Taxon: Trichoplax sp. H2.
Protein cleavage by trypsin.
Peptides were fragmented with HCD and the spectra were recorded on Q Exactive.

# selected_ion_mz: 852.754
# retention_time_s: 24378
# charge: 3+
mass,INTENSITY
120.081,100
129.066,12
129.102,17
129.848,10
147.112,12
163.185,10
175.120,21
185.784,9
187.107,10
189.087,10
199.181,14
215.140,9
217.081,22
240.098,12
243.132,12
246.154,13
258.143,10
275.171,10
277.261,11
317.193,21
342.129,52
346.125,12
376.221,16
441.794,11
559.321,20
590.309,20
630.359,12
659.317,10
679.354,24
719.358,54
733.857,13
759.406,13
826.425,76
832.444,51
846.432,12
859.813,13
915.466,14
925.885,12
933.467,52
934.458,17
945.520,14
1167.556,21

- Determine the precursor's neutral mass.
  Mass (neutral) 2555.240 Da, computed as (m/z − 1.00728) × 3.

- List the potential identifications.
  FRVEFFPEDVSEELIEDVTQK, secure, 99%

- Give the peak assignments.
  imm F at 120.081, y1-H2O at 129.102, y1 at 147.112, VS internal at 187.107, SE-CO internal at 189.087, EL-CO internal at 215.140, SE internal at 217.081, EL internal at 243.132, y2-NH3 at 258.143, y2 at 275.171, PED internal at 342.129, SEE internal at 346.125, y3 at 376.221, y5 at 590.309, b5 at 679.354, y6 at 719.358, b6 at 826.425, y7 at 832.444, y8 at 945.520, b9 at 1167.556
Probable second peptide in the scan: KANVEDFPTC(cam)IHLVSDEFEQLSSEALEAAR, charge 4, m/z 852.16; its peaks: y1 at 175.120, y2 at 246.154, y3 at 317.193, y5 at 559.321, y6 at 630.359, y8 at 846.432, y9 at 933.467